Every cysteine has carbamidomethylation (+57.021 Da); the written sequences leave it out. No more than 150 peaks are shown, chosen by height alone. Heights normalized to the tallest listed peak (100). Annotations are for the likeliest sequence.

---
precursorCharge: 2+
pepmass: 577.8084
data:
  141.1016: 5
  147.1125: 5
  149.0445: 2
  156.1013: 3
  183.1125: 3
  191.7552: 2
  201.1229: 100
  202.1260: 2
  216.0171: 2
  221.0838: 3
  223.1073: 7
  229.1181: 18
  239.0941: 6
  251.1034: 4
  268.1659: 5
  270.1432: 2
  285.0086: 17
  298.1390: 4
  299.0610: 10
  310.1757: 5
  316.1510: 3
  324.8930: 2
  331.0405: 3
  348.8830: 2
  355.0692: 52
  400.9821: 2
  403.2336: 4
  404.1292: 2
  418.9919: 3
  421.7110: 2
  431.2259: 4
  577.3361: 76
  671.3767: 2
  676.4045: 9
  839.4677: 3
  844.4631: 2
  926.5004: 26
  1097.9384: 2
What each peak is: y1 +K = 147.1125, y2 +Y = 310.1757, y6 = 676.4045, y7 +Y = 839.4677, y8 +S = 926.5004, b2 +DI = 229.1181, b3 +S = 316.1510, b3-H2O = 298.1390, a2 = 201.1229, internal SY-CO = 223.1073, internal SY = 251.1034, internal PGL = 268.1659, a2 13C = 202.1260
Proposed peptides:
1. DISYVPGLYK (very high)
Mods: none | Formula: C55H83N11O16 | Error: +0.3 ppm | Intensity explained: 47% | Backbone bonds with an ion: 5 of 9 | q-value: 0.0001 | Residues the ladder does not order: D1-I2, V5-L8

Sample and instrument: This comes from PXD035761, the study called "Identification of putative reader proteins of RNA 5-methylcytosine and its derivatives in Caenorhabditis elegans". Sample organism: Caenorhabditis elegans. The sample: material: whole worm lysate, RNA bait pulldown; time: gravid adult; medium: NGM plates with E. coli HB101. The peptides come from proteins digested with trypsin. Instrument = Q Exactive. These are deconvoluted peaks, so an ion of higher charge, the precursor included, can appear at its 1+ m/z.